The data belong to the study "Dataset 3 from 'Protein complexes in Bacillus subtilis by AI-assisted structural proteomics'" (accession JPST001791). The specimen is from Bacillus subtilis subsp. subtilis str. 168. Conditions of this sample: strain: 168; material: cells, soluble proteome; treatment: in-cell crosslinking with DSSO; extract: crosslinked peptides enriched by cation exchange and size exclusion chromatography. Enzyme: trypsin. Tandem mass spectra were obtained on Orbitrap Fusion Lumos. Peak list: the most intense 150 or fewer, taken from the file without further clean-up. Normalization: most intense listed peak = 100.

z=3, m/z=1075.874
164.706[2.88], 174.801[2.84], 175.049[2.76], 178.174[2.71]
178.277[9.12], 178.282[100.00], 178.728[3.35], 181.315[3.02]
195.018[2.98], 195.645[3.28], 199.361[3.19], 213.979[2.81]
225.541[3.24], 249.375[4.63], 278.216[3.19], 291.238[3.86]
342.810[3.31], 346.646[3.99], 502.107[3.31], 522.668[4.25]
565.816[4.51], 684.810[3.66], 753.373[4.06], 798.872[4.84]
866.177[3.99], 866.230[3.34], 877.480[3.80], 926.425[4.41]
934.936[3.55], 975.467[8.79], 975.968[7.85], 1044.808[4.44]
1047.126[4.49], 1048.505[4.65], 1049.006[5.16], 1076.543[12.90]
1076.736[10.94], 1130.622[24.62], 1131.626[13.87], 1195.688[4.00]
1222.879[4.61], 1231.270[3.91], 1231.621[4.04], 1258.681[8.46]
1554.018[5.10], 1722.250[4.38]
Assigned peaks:
mz,ion
877.480,y7
1130.622,y10
565.816,y10²⁺
1258.681,y11
753.373,b6
684.810,b11²⁺
934.936,b16²⁺
1048.505,b18²⁺
1231.621,b22²⁺
926.425,b16-NH3²⁺
975.467,b17-H2O²⁺
975.968,b17-H2O²⁺+i
1049.006,b18²⁺+i
1131.626,y10+i
Candidates:
- HM[+15.9949]NQILEIDEENLTATVQPGVITLDM[+15.9949]IR [very likely]
Modifications: oxidation on M2 and oxidation on M26
Monoisotopic mass: 3224.6057 Da